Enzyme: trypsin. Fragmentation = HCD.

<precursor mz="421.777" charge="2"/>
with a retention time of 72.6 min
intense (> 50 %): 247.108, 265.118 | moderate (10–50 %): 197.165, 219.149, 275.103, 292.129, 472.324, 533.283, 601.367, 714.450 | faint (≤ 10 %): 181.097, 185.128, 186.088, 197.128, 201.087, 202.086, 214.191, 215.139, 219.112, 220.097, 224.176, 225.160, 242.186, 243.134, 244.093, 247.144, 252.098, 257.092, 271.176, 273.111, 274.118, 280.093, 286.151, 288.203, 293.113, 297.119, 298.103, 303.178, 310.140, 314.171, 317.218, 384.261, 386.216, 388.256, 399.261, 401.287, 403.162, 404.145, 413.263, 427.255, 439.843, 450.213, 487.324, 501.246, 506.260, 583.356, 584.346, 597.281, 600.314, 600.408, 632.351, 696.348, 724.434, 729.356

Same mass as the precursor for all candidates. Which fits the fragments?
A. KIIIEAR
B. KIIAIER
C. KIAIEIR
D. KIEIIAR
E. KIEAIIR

E: KIEAIIR. The number of matched b and y ions is 3 for A, 3 for B, 4 for C, 4 for D and 6 for E.

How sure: high, 99%
Peak annotations:
m/z 288.203: y2
m/z 401.287: y3
m/z 472.324: y4
m/z 601.367: y5
m/z 714.450: y6
m/z 242.186: b2
m/z 271.176: y2-NH3
m/z 384.261: y3-NH3
m/z 583.356: y5-H2O
m/z 584.346: y5-NH3
m/z 224.176: b2-H2O
m/z 225.160: b2-NH3
m/z 214.191: a2
m/z 413.263: p-NH3 2+
m/z 314.171: int. IEA
m/z 427.255: int. IEAI